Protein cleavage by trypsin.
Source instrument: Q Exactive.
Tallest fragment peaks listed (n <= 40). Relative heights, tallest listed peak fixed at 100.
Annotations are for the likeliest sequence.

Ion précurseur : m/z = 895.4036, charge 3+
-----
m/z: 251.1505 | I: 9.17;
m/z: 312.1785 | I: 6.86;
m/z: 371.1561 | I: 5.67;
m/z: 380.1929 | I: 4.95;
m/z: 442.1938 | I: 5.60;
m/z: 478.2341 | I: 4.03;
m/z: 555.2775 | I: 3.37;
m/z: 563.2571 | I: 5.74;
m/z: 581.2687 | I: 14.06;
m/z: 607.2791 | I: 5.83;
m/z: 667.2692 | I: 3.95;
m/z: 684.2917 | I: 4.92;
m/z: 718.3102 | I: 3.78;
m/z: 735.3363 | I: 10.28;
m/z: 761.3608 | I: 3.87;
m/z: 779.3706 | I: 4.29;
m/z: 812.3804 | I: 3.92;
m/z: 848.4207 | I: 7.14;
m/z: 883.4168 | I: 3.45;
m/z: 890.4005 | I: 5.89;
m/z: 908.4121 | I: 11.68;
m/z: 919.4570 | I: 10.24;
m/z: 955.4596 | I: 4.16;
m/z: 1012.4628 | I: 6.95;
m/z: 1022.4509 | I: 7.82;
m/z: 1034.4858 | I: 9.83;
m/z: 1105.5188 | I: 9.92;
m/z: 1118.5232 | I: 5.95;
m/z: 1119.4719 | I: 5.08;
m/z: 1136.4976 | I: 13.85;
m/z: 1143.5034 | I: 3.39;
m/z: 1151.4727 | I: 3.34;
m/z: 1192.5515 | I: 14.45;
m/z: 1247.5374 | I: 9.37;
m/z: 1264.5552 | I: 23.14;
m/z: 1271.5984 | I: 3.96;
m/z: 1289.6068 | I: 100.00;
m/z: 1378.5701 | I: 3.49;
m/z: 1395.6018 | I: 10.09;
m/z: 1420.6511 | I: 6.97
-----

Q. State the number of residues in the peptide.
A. Number of residues: 24.

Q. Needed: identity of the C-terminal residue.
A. K = lysine.

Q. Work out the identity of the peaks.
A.
- y12, 1289.6068
- b11, 1264.5552
- y11, 1192.5515
- b5, 581.2687
- b10, 1136.4976
- b8, 908.4121
- y6, 735.3363
- y8, 919.4570
- b12, 1395.6018
- y10, 1105.5188
- y9, 1034.4858
- b11-NH3, 1247.5374
- b2, 251.1505
- b9, 1022.4509
- y7, 848.4207
- y13, 1420.6511
- b8-H2O, 890.4005
- y5, 607.2791
- b5-H2O, 563.2571
- internal PSAD, 371.1561
- internal NPTE, 442.1938
- b10-NH3, 1119.4719
- b3, 380.1929
- internal PTENNQ, 684.2917
- b7, 779.3706
- y4, 478.2341
- y12-H2O, 1271.5984
- b7-H2O, 761.3608
- y6-NH3, 718.3102
- b12-NH3, 1378.5701
- internal PSADAI, 555.2775

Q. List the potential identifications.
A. IHESNPTENNQMPSADAIQEAEMK
Estimated probability: 0.99